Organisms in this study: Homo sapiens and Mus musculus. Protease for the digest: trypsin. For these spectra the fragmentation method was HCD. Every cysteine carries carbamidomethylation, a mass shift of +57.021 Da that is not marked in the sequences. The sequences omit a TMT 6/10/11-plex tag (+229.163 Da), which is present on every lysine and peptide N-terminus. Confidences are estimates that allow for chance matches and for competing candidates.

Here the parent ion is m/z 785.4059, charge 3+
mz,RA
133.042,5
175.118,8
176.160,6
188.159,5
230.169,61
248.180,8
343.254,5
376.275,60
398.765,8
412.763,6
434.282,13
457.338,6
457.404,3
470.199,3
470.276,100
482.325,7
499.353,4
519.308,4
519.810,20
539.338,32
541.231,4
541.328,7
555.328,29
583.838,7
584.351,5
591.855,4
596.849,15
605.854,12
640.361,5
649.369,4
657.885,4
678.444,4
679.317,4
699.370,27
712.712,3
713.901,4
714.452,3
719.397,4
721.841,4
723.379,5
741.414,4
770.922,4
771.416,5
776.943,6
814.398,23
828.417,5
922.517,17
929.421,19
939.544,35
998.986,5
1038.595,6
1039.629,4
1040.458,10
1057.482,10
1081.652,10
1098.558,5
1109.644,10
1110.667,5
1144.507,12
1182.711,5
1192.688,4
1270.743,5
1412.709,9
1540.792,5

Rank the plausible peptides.
#1 LRPVEDVATSQDDCYK | secure

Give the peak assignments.
133.042 = imm. C(cam), 230.169 = cleaved tag, 343.254 = b1, 376.275 = y1, 412.763 = b5++, 470.276 = b6++, 482.325 = b2-NH3, 499.353 = b2, 519.810 = b7++, 539.338 = y2, 555.328 = b8++, 596.849 = b9-H2O++, 605.854 = b9++, 640.361 = b10-H2O++, 649.369 = b10++, 678.444 = b4-NH3, 699.370 = y3, 770.922 = b12++, 814.398 = y4, 828.417 = b13++, 922.517 = b6-NH3, 929.421 = y5, 939.544 = b6, 1040.458 = y6-NH3, 1057.482 = y6, 1081.652 = a8, 1109.644 = b8, 1144.507 = y7, 1192.688 = b9-H2O, 1540.792 = b12

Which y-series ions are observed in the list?
y1, y2, y3, y4, y5, y6 and y7.

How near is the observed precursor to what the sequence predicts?
Calculated m/z: 785.4069; error: -1.3 ppm.